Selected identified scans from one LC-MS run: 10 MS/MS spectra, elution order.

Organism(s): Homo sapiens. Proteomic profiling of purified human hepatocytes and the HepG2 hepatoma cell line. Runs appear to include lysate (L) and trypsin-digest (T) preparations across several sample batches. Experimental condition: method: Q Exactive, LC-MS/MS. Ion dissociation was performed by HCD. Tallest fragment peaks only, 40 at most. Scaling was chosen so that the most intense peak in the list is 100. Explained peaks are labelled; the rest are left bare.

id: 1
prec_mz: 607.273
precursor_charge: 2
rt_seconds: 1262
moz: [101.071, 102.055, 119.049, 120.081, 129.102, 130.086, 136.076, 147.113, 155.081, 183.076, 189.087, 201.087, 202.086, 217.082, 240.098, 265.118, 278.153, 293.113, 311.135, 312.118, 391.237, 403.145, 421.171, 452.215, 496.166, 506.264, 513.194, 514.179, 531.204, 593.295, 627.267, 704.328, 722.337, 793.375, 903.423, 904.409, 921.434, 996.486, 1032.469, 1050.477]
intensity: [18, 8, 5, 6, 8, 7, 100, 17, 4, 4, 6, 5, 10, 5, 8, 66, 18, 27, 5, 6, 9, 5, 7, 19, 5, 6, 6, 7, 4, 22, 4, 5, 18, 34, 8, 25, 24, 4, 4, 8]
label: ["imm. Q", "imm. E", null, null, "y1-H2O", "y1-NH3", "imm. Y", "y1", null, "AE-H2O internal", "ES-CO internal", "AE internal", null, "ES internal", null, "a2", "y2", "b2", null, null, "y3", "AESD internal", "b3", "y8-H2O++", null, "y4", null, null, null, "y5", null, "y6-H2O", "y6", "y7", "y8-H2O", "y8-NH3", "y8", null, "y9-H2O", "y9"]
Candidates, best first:
* YEQAESDIMK, probability 99%

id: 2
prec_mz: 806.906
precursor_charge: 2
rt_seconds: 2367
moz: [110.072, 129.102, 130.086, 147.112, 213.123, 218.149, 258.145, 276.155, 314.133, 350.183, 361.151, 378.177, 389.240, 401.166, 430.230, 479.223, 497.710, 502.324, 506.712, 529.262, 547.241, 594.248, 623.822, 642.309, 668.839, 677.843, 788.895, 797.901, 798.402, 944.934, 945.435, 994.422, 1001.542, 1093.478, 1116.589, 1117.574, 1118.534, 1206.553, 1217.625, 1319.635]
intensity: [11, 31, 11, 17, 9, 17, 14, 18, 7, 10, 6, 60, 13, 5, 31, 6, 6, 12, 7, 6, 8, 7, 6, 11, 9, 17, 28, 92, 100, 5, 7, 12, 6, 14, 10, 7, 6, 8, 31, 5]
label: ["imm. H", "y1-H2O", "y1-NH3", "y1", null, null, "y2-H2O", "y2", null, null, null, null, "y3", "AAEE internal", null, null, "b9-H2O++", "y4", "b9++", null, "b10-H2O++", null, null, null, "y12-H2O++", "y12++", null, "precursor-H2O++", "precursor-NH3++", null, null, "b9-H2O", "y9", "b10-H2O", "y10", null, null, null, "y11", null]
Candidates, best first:
* (carb)-SKHTDAAEEVLLEK, probability 90%

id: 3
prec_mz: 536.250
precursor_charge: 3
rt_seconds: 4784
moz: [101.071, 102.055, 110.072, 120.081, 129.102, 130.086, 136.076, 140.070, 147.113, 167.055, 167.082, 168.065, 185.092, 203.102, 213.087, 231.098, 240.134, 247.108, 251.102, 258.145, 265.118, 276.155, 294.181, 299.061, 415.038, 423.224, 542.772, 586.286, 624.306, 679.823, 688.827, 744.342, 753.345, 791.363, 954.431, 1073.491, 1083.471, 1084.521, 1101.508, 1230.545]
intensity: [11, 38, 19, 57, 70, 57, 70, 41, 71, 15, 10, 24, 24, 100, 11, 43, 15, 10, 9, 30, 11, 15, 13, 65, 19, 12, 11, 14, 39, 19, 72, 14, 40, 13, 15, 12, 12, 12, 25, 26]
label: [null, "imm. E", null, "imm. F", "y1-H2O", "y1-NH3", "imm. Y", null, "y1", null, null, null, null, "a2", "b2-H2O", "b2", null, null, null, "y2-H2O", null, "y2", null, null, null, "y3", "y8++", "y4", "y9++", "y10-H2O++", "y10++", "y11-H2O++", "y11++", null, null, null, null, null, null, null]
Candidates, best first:
* TEEYNLRDYFEK, probability 99%

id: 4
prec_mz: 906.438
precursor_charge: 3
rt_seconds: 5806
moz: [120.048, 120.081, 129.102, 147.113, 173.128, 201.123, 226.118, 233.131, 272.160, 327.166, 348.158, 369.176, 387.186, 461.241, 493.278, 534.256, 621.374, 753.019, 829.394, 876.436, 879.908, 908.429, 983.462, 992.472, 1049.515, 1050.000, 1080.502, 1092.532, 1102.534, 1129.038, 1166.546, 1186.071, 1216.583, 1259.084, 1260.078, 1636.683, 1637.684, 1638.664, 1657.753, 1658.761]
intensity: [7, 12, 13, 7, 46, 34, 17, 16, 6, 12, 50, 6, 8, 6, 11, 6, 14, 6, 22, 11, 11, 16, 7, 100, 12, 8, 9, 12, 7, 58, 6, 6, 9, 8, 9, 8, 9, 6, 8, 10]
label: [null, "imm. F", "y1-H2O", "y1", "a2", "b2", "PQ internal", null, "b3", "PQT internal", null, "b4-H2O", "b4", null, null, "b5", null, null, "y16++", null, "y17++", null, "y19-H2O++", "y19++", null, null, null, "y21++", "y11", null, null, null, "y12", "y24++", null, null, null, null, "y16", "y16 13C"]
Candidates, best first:
* SLADFSLPQTPQTDNPSEGRGEGVSK, probability 90%

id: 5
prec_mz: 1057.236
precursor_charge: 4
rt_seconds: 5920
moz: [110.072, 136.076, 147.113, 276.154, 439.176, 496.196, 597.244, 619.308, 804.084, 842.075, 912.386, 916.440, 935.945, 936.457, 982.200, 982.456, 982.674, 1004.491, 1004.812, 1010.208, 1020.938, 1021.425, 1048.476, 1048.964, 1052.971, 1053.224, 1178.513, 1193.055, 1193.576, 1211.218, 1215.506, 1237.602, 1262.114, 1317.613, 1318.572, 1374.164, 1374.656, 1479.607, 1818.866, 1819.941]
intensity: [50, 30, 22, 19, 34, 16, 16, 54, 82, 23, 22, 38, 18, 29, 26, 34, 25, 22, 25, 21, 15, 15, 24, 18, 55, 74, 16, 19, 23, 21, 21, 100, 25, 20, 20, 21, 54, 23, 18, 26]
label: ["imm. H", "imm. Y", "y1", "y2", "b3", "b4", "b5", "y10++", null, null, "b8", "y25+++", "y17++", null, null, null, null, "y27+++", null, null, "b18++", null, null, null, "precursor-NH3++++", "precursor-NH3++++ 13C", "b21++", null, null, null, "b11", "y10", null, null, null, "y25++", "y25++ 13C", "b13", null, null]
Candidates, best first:
* (ac)-MQHGTSLDSTDTYPQHAQSLDGTTSSSIPLYRSSEEEK, probability 90%

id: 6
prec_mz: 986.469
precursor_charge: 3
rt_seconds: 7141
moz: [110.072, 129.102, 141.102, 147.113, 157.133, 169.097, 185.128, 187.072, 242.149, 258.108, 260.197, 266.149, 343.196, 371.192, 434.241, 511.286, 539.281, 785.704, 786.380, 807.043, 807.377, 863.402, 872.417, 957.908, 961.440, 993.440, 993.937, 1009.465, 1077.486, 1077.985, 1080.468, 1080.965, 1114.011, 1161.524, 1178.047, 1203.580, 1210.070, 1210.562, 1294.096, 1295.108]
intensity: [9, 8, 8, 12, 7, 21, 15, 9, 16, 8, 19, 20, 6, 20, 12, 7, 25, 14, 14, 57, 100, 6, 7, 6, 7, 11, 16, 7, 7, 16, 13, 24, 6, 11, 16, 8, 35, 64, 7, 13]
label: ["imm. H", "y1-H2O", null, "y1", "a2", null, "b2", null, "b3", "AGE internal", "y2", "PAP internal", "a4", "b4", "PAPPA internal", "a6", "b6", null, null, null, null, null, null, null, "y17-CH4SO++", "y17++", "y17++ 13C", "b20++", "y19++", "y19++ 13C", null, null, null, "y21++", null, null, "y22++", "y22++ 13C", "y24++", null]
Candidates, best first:
* LAGEPAPPAPAPPEDHPDEEM(ox)GFTIDIK, probability 90%

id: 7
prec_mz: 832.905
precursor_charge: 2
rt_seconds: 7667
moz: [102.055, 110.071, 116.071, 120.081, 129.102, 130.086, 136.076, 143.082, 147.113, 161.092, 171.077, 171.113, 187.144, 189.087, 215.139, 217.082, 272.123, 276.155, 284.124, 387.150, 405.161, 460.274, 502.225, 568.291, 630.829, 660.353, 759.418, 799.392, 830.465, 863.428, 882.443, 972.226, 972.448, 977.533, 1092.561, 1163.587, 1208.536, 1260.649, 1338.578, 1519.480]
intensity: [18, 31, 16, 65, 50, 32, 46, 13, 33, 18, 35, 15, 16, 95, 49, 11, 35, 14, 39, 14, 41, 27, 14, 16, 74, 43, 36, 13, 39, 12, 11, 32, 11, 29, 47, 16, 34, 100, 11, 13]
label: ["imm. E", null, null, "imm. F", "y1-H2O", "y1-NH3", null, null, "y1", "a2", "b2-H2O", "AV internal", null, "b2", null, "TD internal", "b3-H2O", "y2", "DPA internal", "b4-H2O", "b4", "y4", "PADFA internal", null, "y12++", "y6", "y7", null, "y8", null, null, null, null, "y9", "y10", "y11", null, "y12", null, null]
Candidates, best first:
* STTDPADFAVAEALEK, probability 99%

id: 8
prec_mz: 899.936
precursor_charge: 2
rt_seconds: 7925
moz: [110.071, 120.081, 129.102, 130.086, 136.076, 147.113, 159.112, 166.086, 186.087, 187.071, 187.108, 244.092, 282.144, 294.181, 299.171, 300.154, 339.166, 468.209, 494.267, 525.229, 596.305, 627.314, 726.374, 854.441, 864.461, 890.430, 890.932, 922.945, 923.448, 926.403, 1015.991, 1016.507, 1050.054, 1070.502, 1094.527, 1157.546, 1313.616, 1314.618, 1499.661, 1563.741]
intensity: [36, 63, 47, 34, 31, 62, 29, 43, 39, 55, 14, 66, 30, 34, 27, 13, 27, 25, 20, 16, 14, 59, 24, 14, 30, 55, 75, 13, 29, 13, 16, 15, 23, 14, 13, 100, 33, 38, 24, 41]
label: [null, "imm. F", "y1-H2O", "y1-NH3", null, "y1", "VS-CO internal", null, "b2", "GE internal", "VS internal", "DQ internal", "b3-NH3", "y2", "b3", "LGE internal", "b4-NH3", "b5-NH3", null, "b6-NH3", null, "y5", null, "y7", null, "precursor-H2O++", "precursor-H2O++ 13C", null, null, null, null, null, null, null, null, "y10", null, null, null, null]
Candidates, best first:
* QGLGEGVSTDQVGEFFK isolated at M+1, probability 90%

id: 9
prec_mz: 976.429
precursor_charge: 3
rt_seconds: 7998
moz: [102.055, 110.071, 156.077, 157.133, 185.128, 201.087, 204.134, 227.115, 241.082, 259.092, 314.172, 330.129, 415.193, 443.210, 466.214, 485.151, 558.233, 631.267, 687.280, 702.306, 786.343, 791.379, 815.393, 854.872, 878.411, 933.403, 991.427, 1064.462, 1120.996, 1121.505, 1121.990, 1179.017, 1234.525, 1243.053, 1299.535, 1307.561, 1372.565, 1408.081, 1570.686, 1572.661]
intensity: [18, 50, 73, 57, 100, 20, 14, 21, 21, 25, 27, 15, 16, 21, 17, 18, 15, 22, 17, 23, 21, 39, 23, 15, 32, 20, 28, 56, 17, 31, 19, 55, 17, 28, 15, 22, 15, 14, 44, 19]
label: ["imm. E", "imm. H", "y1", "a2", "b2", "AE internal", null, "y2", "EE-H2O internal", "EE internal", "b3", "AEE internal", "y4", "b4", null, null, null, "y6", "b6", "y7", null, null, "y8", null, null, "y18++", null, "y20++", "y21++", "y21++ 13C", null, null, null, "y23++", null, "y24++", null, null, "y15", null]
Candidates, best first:
* LAEEEDLFDSAHPEEGDLDLASESTAH, probability 99%

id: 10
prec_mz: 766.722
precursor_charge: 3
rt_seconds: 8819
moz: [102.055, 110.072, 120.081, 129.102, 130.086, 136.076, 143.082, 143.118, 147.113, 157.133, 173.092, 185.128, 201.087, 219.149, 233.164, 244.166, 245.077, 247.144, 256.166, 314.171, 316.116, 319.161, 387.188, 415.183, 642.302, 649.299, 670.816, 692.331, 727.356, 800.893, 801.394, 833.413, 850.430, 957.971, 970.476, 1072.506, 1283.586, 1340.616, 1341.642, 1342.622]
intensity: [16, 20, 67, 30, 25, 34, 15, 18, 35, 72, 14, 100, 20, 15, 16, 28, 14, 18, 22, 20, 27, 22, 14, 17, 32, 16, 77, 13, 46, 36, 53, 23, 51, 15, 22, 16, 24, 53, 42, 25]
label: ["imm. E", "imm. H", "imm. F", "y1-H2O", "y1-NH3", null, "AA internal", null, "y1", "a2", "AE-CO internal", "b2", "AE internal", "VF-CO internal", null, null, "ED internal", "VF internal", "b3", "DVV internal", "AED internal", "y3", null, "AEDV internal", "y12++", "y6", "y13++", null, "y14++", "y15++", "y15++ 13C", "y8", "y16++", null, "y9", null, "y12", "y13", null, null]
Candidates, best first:
* LAAEDVVFIGPDTHAIQAMGDK, probability 99%